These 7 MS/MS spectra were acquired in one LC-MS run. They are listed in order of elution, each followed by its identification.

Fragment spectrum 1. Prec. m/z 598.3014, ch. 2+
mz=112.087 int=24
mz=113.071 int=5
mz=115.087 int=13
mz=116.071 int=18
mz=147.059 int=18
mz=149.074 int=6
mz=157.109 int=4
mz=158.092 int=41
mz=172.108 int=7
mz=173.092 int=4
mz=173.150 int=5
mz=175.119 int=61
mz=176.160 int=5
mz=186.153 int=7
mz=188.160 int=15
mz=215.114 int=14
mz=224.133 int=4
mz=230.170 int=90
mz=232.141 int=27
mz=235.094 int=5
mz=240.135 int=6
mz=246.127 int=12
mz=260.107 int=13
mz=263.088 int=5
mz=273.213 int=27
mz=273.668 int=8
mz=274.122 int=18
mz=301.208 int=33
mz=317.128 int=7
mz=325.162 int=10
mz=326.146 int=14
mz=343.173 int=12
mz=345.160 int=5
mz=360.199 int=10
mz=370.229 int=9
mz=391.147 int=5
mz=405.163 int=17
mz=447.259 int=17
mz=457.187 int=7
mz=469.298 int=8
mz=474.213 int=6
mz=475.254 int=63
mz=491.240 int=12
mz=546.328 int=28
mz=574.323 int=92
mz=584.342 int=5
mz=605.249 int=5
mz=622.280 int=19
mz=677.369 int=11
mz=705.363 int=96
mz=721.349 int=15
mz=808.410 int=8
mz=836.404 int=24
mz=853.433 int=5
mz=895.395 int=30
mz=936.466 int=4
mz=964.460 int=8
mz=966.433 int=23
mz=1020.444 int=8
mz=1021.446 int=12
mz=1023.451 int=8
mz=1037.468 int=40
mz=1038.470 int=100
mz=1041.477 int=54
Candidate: [+229.1629]-AC[+71.0371]VMMQGR - 90%
Protein: Purine nucleoside phosphorylase (PNP, P00491)
Protein's organism: Homo sapiens
Peak labels: 705.363 [b4], 574.323 [b3], 230.170 [whole tag], 475.254 [b2], 175.119 [y1], 158.092 [y1-NH3], 301.208 [b1], 895.395 [y7], 546.328 [a3], 232.141 [y2], 273.213 [a1], 836.404 [b5], 112.087 [imm(R-NH3)], 622.280 [y5], 274.122 [internal-C[+71.0371]V], 405.163 [internal-C[+71.0371]VM], 447.259 [a2], 721.349 [y6], 215.114 [y2-NH3], 260.107 [internal-MQ], 246.127 [internal-C[+71.0371]V-CO], 343.173 [y3-NH3], 491.240 [y4], 677.369 [a4], 360.199 [y3], 808.410 [a5], 964.460 [b6], 317.128 [internal-MQG], 474.213 [y4-NH3], 235.094 [internal-MM-CO], 605.249 [y5-NH3], 263.088 [internal-MM], 391.147 [internal-MMQ], 936.466 [a6], 157.109 [y1-H2O]

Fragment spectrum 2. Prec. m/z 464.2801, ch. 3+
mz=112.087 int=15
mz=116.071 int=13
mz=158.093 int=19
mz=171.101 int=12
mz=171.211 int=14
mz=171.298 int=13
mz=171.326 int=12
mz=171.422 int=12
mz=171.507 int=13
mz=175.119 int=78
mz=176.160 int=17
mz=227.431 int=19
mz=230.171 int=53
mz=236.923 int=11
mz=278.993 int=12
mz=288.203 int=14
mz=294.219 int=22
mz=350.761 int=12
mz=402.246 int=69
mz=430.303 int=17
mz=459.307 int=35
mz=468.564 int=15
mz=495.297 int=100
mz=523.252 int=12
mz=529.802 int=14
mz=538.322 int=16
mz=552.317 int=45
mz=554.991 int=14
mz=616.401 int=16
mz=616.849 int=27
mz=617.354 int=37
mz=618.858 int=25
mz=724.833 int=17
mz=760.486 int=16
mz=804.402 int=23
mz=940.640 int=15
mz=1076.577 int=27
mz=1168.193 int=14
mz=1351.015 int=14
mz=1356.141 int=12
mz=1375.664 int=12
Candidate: [+229.1629]-K[+229.1629]LC[+71.0371]DNLR - 90%
Protein: Eukaryotic translation initiation factor 3 subunit A (EIF3A, Q14152)
Protein's organism: Homo sapiens
Peak labels: 495.297 [b4 2+], 175.119 [y1], 402.246 [y3], 230.171 [whole tag], 552.317 [b5 2+], 804.402 [y6], 294.219 [b1 2+], 158.093 [y1-NH3], 112.087 [imm(R-NH3)], 288.203 [y2], 350.761 [b2 2+]

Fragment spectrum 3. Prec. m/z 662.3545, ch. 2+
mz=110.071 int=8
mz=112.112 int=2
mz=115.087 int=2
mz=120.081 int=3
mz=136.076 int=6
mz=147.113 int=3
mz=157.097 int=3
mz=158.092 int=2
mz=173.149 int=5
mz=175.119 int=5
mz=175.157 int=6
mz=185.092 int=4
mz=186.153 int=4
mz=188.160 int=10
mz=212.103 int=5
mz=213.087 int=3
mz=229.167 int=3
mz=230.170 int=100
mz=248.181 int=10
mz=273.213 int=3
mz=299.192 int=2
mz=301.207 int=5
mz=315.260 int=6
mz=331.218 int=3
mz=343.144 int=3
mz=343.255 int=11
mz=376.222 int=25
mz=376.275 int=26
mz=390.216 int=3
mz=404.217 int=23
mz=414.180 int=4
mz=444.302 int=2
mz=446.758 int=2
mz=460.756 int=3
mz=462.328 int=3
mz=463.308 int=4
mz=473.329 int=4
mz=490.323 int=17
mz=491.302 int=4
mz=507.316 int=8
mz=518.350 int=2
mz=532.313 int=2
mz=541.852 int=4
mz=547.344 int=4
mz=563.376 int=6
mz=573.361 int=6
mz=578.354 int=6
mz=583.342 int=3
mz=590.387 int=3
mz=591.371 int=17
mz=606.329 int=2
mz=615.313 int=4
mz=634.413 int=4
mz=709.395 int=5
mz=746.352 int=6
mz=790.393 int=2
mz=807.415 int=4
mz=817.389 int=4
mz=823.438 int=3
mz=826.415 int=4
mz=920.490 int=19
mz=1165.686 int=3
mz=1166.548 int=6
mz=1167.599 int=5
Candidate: [+229.1629]-C[+71.0371]PNMAMK[+229.1629] - 90%
Protein: DNA (cytosine-5)-methyltransferase 1 (DNMT1, P26358)
Protein's organism: Homo sapiens
Peak labels: 230.170 [whole tag], 376.275 [y1], 376.222 [a1], 404.217 [b1], 920.490 [y6], 507.316 [y2], 578.354 [y3], 746.352 [b4], 709.395 [y4], 615.313 [b3], 817.389 [b5], 414.180 [internal-PNMA], 343.144 [internal-PNM], 823.438 [y5]

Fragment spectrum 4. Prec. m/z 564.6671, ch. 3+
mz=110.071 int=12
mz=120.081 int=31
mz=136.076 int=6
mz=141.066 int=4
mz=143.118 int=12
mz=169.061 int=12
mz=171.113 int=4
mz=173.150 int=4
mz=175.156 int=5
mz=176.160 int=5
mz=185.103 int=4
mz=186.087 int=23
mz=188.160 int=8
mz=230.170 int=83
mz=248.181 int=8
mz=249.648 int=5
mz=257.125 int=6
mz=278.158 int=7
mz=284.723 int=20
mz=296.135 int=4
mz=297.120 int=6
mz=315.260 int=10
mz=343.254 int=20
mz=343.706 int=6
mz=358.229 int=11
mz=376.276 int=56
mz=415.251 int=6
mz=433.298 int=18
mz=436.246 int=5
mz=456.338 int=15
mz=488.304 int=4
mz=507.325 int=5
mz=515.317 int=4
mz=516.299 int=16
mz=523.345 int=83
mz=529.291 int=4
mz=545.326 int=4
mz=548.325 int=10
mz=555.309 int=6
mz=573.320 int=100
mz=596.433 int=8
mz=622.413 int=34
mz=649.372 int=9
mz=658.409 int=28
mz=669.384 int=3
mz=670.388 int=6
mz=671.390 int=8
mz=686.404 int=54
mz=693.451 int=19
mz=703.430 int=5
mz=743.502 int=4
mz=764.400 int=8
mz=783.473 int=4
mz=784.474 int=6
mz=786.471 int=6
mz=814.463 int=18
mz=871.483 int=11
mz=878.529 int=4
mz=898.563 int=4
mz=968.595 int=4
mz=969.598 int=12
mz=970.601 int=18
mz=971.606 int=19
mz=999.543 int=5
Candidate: [TMT6plex]-QGTGLQGQAVFK[TMT6plex] - 99%
Elemental formula: C70[13C]8H128N18[15N]2O21
Matched intensity: 66%
Protein: RNA polymerase-associated protein LEO1 (LEO1, Q8WVC0)
Protein's organism: Homo sapiens
Residues whose order the peaks leave open: none
Peak labels: 573.320 [b4], 230.170 [whole tag], 523.345 [y2], 376.276 [y1], 686.404 [b5], 622.413 [y3], 120.081 [imm(F)], 658.409 [a5], 186.087 [internal-QG], 693.451 [y4], 814.463 [b6], 516.299 [b3], 143.118 [internal-GL-CO], 871.483 [b7], 358.229 [b1], 257.125 [internal-GQA], 786.471 [a6], 555.309 [b4-H2O], 415.251 [b2], 999.543 [b8], 488.304 [a3], 878.529 [y6], 545.326 [a4], 171.113 [internal-GL], 669.384 [b5-NH3]

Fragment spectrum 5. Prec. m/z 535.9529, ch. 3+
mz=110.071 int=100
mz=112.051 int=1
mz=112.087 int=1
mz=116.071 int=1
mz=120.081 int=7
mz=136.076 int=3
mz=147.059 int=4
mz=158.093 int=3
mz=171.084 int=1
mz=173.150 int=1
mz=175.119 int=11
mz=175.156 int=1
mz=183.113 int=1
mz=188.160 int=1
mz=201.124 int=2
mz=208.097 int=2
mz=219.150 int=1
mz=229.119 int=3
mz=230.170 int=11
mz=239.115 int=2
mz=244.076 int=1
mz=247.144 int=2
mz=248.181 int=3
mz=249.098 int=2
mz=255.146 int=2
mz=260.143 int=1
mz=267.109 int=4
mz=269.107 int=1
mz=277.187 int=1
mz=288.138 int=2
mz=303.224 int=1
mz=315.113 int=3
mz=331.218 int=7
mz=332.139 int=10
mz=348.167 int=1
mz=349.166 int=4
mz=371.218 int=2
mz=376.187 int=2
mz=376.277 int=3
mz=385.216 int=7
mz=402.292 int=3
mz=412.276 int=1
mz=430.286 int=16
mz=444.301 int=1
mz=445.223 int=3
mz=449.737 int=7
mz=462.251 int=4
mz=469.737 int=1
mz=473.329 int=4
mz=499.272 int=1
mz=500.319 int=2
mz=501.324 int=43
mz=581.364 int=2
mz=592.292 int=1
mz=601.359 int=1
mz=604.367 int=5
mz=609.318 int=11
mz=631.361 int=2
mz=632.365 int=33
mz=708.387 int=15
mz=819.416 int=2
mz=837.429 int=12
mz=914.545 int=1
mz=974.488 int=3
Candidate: [+229.1629]-TVAMHEVFLC[+71.0371]R - 90%
Protein: Sorting nexin-6 (SNX6, Q9UNH7)
Protein's organism: Homo sapiens
Peak labels: 110.071 [imm(H)], 501.324 [b3], 632.365 [b4], 430.286 [b2], 708.387 [y5], 837.429 [y6], 175.119 [y1], 230.170 [whole tag], 609.318 [y4], 332.139 [y2-NH3], 120.081 [imm(F)], 449.737 [b6 2+], 385.216 [b5 2+], 331.218 [b1], 604.367 [a4], 473.329 [a3], 462.251 [y3], 267.109 [internal-HE], 349.166 [y2], 445.223 [y3-NH3], 158.093 [y1-NH3], 402.292 [a2], 229.119 [internal-EV], 974.488 [y7], 819.416 [y6-H2O], 201.124 [internal-EV-CO], 239.115 [internal-HE-CO], 247.144 [internal-VF], 249.098 [internal-HE-H2O], 376.187 [internal-EVF], 288.138 [internal-LC[+71.0371]], 112.087 [imm(R-NH3)], 303.224 [a1], 499.272 [b7 2+], 269.107 [internal-MH], 592.292 [y4-NH3], 219.150 [internal-VF-CO], 260.143 [internal-LC[+71.0371]-CO], 412.276 [b2-H2O]

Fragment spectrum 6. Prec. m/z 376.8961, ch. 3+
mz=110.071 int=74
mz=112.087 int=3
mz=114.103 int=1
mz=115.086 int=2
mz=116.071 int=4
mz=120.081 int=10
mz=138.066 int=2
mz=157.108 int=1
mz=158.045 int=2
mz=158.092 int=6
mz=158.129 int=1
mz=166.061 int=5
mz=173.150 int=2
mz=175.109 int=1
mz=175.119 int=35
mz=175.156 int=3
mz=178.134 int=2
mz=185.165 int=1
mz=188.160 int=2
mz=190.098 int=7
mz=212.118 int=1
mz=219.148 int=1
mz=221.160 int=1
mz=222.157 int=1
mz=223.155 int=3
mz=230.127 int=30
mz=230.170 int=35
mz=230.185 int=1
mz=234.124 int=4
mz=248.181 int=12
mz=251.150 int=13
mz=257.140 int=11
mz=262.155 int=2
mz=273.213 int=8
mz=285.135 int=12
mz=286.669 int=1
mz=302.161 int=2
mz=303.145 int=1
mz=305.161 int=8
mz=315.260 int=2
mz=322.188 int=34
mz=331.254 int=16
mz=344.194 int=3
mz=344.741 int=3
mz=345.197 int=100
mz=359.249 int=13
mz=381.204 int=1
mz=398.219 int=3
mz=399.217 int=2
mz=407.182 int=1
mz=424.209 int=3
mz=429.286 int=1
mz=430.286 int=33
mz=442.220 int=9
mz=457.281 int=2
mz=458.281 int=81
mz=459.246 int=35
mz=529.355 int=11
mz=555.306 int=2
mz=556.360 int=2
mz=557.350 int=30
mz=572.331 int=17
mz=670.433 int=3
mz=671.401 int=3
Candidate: [TMT6plex]-DLVLHFR - 99%
Elemental formula: C50[13C]4H86N13[15N]O12
Matched intensity: 83%
Protein: Late secretory pathway protein AVL9 homolog (AVL9, Q8NBF6)
Protein's organism: Homo sapiens
Residues whose order the peaks leave open: none
Peak labels: 345.197 [b1], 458.281 [b2], 110.071 [imm(H)], 175.119 [y1], 459.246 [y3], 230.170 [whole tag], 322.188 [y2], 430.286 [a2], 230.127 [y3 2+], 557.350 [b3], 572.331 [y4], 251.150 [internal-LH], 285.135 [internal-HF], 257.140 [internal-HF-CO], 529.355 [a3], 120.081 [imm(F)], 442.220 [y3-NH3], 305.161 [y2-NH3], 158.092 [y1-NH3], 223.155 [internal-LH-CO], 670.433 [b4], 112.087 [imm(R-NH3)], 671.401 [y5], 398.219 [internal-LHF], 555.306 [y4-NH3], 157.108 [y1-H2O], 286.669 [y4 2+]

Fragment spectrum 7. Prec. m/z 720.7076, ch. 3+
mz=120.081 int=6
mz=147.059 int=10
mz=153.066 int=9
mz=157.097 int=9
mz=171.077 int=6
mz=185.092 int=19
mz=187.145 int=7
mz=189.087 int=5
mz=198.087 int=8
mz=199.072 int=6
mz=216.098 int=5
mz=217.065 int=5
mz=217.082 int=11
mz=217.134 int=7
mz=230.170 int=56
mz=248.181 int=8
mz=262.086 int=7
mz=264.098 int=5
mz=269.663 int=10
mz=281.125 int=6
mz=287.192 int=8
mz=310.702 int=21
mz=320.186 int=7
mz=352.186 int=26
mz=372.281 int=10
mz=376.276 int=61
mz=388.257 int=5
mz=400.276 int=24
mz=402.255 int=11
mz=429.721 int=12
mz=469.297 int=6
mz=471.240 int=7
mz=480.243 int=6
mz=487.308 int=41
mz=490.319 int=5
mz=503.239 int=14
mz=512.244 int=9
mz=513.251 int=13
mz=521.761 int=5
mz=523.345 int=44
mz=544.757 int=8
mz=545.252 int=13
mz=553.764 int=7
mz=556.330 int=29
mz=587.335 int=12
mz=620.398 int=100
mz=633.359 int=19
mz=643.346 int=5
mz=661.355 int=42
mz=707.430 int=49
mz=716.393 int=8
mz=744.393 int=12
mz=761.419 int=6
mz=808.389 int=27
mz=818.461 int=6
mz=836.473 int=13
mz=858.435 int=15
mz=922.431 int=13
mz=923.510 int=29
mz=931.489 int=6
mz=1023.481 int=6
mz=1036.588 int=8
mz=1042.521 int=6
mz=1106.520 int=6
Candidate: [+229.1629]-GISC[+71.0371]M[+15.9949]NTTLSESPFK[+229.1629] - 90%
Protein: Inorganic pyrophosphatase (PPA1, Q15181)
Protein's organism: Homo sapiens
Peak labels: 620.398 [y3], 376.276 [y1], 230.170 [whole tag], 707.430 [y4], 523.345 [y2], 661.355 [b4], 487.308 [b3], 923.510 [y6], 808.389 [b5], 400.276 [b2], 310.702 [y3 2+], 185.092 [internal-SP], 633.359 [a4], 858.435 [b6-CH4SO], 922.431 [b6], 836.473 [y5], 744.393 [b5-CH4SO], 217.082 [internal-SE], 372.281 [a2], 157.097 [internal-SP-CO], 198.087 [internal-NT-H2O], 287.192 [b1], 1036.588 [y7], 262.086 [internal-SC[+71.0371]], 1106.520 [b8-H2O], 1023.481 [b7], 818.461 [y5-H2O], 120.081 [imm(F)], 469.297 [b3-H2O], 199.072 [internal-SE-H2O], 189.087 [internal-SE-CO], 643.346 [b4-H2O], 216.098 [internal-NT]

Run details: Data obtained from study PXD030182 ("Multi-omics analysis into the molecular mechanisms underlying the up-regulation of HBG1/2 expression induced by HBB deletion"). The analysed material came from Homo sapiens. Sample conditions: strain: HUDEP2; material: cells; mixed conditions: wild type and HBB knockout. Protease used: trypsin. MS2 spectra: HCD, acquired on LTQ Orbitrap.